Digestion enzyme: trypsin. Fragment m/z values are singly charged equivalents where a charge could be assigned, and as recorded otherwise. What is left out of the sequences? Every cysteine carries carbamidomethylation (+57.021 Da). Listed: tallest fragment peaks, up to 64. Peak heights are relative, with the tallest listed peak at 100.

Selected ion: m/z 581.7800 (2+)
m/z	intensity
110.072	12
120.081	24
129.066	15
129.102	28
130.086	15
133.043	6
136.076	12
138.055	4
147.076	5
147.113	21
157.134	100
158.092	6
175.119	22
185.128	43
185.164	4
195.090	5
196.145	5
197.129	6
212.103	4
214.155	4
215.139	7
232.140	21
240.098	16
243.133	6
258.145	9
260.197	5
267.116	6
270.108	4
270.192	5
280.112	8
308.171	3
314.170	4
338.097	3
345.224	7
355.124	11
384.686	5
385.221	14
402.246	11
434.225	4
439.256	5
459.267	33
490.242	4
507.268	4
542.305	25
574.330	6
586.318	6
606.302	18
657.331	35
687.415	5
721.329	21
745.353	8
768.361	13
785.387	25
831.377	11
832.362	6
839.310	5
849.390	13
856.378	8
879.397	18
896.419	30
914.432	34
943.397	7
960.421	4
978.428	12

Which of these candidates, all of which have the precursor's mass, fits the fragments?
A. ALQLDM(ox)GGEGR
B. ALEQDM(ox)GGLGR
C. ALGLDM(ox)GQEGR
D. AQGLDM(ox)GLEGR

Option B: ALEQDM(ox)GGLGR. Count the b and y ions that match: 5 for A, 11 for B, 4 for C and 2 for D.

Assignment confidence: high
Annotated peaks:
m/z 157.13: a2
m/z 158.09: y1-NH3
m/z 175.12: y1
m/z 185.13: b2
m/z 215.14: internal LE-CO
m/z 232.14: y2
m/z 243.13: internal LE
m/z 314.17: b3
m/z 345.22: y3
m/z 385.22: y4-NH3
m/z 402.25: y4
m/z 459.27: y5
m/z 542.31: y6-CH4SO
m/z 606.30: y6
m/z 657.33: y7-CH4SO
m/z 721.33: y7
m/z 785.39: y8-CH4SO
m/z 831.38: y8-H2O
m/z 832.36: y8-NH3
m/z 849.39: y8
m/z 914.43: y9-CH4SO
m/z 960.42: y9-H2O
m/z 978.43: y9